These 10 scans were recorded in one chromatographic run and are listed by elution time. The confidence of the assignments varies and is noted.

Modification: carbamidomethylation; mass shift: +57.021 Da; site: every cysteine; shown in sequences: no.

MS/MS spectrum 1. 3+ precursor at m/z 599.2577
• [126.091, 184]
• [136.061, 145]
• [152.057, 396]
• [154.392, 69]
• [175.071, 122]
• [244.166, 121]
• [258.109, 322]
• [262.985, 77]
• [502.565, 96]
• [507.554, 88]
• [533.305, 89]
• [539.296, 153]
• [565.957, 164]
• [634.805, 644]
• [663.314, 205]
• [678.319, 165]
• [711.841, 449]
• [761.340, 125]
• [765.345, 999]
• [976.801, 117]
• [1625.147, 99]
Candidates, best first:
- SSTPGS[Phospho]PTHVSSGSNASR (favoured, 80%)
- SSTPGSPT[Phospho]HVSSGSNASR (outside chance, 10%)
Localization is not certain.
Assigned peaks, taking the likeliest candidate:
  175.071 b2
  258.109 b3-H2O
  507.554 y15^3
  634.805 y13-H3PO4^2
  663.314 y14-H3PO4^2
  678.319 y7
  711.841 y15-H3PO4^2
  765.345 y8

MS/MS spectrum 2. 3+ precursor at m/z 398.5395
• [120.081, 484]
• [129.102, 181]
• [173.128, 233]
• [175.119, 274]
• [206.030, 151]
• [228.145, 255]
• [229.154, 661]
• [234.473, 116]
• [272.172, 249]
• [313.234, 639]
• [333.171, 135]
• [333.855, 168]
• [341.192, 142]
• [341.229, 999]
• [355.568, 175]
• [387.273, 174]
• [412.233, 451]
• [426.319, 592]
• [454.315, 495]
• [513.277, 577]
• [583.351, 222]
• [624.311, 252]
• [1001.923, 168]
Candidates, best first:
- RALLETAS[Phospho]PR (secure, 98%)
Molecular formula: C47H85N16O18P; Residues whose order the peaks leave open: R1-A2, T6-S8
Assigned peaks:
  175.119 y1
  228.145 b2
  272.172 y2
  313.234 a3
  341.192 y3-H3PO4
  341.229 b3
  412.233 y4-H3PO4
  426.319 a4
  454.315 b4
  513.277 y5-H3PO4
  583.351 b5

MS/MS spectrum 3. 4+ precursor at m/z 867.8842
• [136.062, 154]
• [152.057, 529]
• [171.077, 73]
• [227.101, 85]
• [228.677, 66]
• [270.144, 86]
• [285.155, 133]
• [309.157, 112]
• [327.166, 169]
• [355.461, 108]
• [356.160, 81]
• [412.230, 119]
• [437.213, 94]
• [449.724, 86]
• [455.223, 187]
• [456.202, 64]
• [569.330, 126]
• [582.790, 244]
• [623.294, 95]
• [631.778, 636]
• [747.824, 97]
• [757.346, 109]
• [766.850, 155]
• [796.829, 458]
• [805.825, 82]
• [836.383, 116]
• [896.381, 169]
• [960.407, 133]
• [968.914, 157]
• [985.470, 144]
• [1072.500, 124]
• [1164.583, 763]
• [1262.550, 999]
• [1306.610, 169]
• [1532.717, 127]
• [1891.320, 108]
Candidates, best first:
- RTNSDS[Phospho]ALHQSTMTPTQPESFSSGSQDVHQK (outside chance, 15%)
- RTNS[Phospho]DSALHQSTMTPTQPESFSSGSQDVHQK (outside chance, 15%)
- RTNSDSALHQSTMT[Phospho]PTQPESFSSGSQDVHQK (outside chance, 10%)
- RT[Phospho]NSDSALHQSTMTPTQPESFSSGSQDVHQK (outside chance, 5%)
- another sequence or form (uncertain, 55%)
Localization is not certain.
Assigned peaks, taking the likeliest candidate:
  309.157 internal PTQ-H2O
  327.166 internal PTQ
  412.230 y3
  449.724 y8^2
  766.850 y14^2
  796.829 b14-H2O^2
  805.825 b14^2
  896.381 b16-NH3^2
  960.407 b17-NH3^2
  968.914 b17^2
  985.470 y9
  1072.500 y10
  1306.610 y12
  1532.717 y14

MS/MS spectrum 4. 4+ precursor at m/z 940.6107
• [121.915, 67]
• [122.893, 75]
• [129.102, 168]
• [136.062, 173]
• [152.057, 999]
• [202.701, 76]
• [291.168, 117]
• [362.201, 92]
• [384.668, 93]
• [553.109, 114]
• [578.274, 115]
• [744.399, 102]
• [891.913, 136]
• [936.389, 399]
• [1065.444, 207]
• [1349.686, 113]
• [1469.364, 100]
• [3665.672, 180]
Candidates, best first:
- FKPHPS[Phospho]NM[Oxidation]MSKLS[Phospho]SEDEEEDEAEDDQSEASGK (outside chance, 10%)
- FKPHPS[Phospho]NMM[Oxidation]S[Phospho]KLSSEDEEEDEAEDDQSEASGK (outside chance, 10%)
- FKPHPS[Phospho]NM[Oxidation]MSKLSS[Phospho]EDEEEDEAEDDQSEASGK (outside chance, 10%)
- FKPHPS[Phospho]NM[Oxidation]MS[Phospho]KLSSEDEEEDEAEDDQSEASGK (outside chance, 10%)
- another sequence or form (uncertain, 60%)
Localization is not certain.
Assigned peaks, taking the likeliest candidate:
  129.102 y1-H2O
  291.168 y3
  362.201 y4
  578.274 y6
  936.389 y9
  1065.444 y10

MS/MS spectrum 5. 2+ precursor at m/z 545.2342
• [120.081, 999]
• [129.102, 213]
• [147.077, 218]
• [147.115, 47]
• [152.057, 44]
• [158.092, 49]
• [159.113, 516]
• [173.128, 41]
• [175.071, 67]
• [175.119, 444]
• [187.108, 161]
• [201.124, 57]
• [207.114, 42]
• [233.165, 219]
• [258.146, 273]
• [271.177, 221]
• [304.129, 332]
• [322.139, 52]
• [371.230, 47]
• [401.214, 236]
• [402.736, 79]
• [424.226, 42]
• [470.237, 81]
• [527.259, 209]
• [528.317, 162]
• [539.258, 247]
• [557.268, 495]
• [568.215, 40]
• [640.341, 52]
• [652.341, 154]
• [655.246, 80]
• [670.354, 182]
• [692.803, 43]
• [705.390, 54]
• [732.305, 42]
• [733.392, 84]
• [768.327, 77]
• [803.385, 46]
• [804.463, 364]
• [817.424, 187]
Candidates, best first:
- SSFLSS[Phospho]PER (secure, 99%)
Molecular formula: C43H69N12O19P; Residues whose order the peaks leave open: P7-E8
Assigned peaks:
  120.081 F immonium
  147.077 a2
  158.092 y1-NH3
  173.128 internal LS-CO
  175.071 b2
  175.119 y1
  201.124 internal LS
  304.129 b3-H2O
  322.139 b3
  401.214 y3
  470.237 y4-H3PO4
  557.268 y5-H3PO4
  568.215 y4
  655.246 y5
  670.354 y6-H3PO4
  768.327 y6
  817.424 y7-H3PO4

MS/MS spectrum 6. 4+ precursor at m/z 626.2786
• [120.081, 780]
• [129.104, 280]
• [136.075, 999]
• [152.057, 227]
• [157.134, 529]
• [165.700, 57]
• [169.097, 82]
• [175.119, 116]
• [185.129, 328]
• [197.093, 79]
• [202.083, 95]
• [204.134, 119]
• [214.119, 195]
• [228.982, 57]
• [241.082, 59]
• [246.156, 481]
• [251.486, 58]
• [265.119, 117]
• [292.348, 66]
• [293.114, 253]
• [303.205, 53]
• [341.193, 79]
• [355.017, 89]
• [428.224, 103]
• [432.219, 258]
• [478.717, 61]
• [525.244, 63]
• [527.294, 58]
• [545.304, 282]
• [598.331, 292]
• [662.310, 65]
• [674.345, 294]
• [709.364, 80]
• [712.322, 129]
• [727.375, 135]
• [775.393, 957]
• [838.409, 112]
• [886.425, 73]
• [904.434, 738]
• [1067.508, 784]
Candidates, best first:
- VNSNGKES[Phospho]PGSSEFFQEAVSHGK (uncertain, 55%)
- VNSNGKESPGSS[Phospho]EFFQEAVSHGK (outside chance, 10%)
- VNSNGKESPGS[Phospho]SEFFQEAVSHGK (outside chance, 10%)
- VNS[Phospho]NGKESPGSSEFFQEAVSHGK (outside chance, 10%)
Localization is not certain.
Assigned peaks, taking the likeliest candidate:
  120.081 F immonium
  197.093 b2-NH3
  204.134 y2
  214.119 b2
  341.193 y3
  428.224 y4
  527.294 y5
  598.331 y6
  709.364 y7-H2O
  712.322 b7-NH3
  727.375 y7
  838.409 y8-NH3

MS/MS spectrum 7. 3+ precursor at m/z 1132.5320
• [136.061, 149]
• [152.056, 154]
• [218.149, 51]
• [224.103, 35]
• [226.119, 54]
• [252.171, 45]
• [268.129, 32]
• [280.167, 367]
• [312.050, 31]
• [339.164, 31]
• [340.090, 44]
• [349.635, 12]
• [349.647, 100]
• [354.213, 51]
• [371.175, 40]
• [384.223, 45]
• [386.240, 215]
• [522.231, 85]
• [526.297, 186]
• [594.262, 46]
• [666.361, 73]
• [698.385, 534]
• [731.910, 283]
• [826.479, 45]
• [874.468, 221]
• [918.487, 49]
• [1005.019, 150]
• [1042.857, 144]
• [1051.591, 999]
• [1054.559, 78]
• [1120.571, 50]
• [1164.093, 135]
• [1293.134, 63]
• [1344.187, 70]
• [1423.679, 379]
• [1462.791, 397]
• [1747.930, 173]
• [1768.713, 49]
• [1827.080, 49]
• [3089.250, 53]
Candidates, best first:
- ATS[Phospho]PLCTSTASMVSSSPSTPSNIPQKPSQPAAK (favoured, 75%)
- AT[Phospho]SPLCTSTASMVSSSPSTPSNIPQKPSQPAAK (outside chance, 10%)
Localization is not certain.
Assigned peaks, taking the likeliest candidate:
  218.149 y2
  226.119 internal PQ
  339.164 b4-H3PO4
  340.090 b3
  354.213 internal PQK
  371.175 internal PLC
  386.240 y4
  526.297 y10^2
  666.361 internal PQKPSQ
  698.385 y7
  731.910 y14^2
  826.479 y8
  874.468 y17^2
  1005.019 y20^2
  1051.591 y10
  1054.559 y21^2
  1293.134 y26^2
  1423.679 y28^2
  1462.791 y14
  1747.930 y17

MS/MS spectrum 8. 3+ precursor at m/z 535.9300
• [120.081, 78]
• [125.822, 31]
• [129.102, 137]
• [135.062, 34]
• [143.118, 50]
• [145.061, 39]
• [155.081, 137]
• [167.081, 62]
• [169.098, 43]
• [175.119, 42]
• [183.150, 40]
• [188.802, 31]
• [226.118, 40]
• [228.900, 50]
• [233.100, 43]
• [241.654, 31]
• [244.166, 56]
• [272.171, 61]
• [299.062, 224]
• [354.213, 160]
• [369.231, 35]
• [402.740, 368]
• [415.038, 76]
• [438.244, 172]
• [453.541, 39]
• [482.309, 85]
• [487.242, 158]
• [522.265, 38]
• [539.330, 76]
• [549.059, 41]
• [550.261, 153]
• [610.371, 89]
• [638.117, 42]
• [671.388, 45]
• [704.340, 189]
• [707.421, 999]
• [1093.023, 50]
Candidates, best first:
- GSPS[Phospho]PAAPGPPAGPLPR (probable, 90%)
- GS[Phospho]PSPAAPGPPAGPLPR (outside chance, 10%)
Localization is not certain.
Molecular formula: C68H109N20O23P; Residues whose order the peaks leave open: G1-S2, P3-G9, P14-L15
Assigned peaks, taking the likeliest candidate:
  145.061 b2
  155.081 internal PG
  169.098 internal PA
  175.119 y1
  226.118 internal APG
  272.171 y2
  354.213 y7^2
  402.740 y8^2
  482.309 y4
  539.330 y5
  550.261 b7-H3PO4
  610.371 y6
  704.340 b9-H3PO4
  707.421 y7

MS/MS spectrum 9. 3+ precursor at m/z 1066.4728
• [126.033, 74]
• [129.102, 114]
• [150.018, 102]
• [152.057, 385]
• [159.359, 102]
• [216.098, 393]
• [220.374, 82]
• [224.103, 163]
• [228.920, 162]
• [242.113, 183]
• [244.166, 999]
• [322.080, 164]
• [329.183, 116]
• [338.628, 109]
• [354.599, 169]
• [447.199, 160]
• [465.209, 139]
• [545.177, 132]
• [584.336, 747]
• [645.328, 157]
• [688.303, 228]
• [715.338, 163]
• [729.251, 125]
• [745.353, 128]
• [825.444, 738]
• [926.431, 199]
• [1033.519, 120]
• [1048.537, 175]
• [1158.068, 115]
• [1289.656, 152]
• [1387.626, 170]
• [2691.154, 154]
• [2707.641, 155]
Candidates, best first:
- TNLTSQSSTTNLPGSPGS[Phospho]PGSPGS[Phospho]PGSPGSVPK (uncertain, 40%)
- TNLTSQSSTTNLPGS[Phospho]PGSPGSPGS[Phospho]PGSPGSVPK (outside chance, 25%)
- TNLTS[Phospho]QSSTTNLPGSPGSPGSPGS[Phospho]PGSPGSVPK (outside chance, 10%)
- another sequence or form (outside chance, 25%)
Localization is not certain.
Assigned peaks, taking the likeliest candidate:
  129.102 y1-H2O
  216.098 b2
  224.103 internal PGS-H2O
  242.113 internal PGS
  244.166 y2
  322.080 internal PGS[Phospho]
  329.183 b3
  584.336 y6
  645.328 b6
  825.444 y9
  1048.537 y12-H3PO4
  1289.656 y15-H3PO4
  1387.626 y15

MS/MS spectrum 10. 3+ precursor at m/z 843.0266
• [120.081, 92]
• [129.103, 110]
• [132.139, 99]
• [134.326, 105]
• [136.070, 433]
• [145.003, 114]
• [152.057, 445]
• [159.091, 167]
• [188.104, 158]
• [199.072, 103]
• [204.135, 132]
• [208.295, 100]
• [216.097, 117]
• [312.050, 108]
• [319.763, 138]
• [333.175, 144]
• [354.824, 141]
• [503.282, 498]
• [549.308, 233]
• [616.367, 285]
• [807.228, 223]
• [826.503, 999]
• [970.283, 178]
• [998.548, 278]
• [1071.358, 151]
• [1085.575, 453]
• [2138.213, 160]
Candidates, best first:
- HGS[Phospho]GADSDYENTQSGDPLLGLEGK (uncertain, 55%)
- HGSGADS[Phospho]DYENTQSGDPLLGLEGK (outside chance, 35%)
Localization is not certain.
Assigned peaks, taking the likeliest candidate:
  129.103 y1-H2O
  188.104 internal NT-CO
  204.135 y2
  216.097 internal NT
  333.175 y3
  503.282 y5
  616.367 y6
  807.228 b8
  826.503 y8
  970.283 b9
  998.548 y10
  1085.575 y11

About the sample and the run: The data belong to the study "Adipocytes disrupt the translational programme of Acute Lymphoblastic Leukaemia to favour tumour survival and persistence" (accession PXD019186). Organism of origin: Homo sapiens. The sample: strain: Nalm-6; material: leukaemia cells isolated from co-culture; health: acute lymphoblastic leukaemia; medium: RPMI 1640 with 10% FBS; extract: phosphopeptides (TiO2 enrichment). Proteins were subjected to digestion with trypsin. MS used: Q Exactive.